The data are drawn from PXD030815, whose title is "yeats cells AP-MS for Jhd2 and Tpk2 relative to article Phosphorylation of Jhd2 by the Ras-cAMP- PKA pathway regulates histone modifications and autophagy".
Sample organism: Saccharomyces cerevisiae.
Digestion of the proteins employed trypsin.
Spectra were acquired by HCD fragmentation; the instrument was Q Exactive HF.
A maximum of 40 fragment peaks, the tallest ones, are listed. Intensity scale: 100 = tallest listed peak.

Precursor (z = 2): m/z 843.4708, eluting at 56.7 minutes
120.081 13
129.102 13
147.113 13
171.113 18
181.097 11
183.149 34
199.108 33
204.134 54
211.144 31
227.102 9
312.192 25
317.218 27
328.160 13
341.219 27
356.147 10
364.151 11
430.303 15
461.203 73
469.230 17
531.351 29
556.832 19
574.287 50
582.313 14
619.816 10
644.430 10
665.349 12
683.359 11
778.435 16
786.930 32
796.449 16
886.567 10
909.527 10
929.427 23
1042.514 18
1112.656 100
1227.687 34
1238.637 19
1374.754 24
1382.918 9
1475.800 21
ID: LPTFDPEELITLIGK
Confidence in the match: 0.99
Matched intensity: 88% | Backbone bonds with an ion: 13 of 14 | Protein: Branched-chain-amino-acid aminotransferase, cytosolic (BAT2, P47176) | Residues: 110-124 | Taxon: Saccharomyces cerevisiae | Measured neutral mass: 1684.927 Da | Termini: one end was not made by the enzyme | Order not fixed by the main ion series: P6-E7
Peak identities: 147.11 y(1), 204.13 y(2), 317.22 y(3), 430.30 y(4), 531.35 y(5), 644.43 y(6), 886.57 y(8), 1112.66 y(10), 556.83 y(10)++, 1227.69 y(11), 1374.75 y(12), 1475.80 y(13), 786.93 y(14)++, 211.14 b(2), 312.19 b(3), 574.29 b(5), 929.43 b(8), 1042.51 b(9), 129.10 y(1)-H2O, 1238.64 b(11)-H2O, 183.15 a(2), 171.11 IG internal, 181.10 PT-H2O internal, 199.11 PT internal, 227.10 PE internal, 356.15 PEE internal, 364.15 TFD internal, 461.20 PTFD internal, 469.23 PEEL internal, 582.31 PEELI internal, 683.36 PEELIT internal, 120.08 immonium F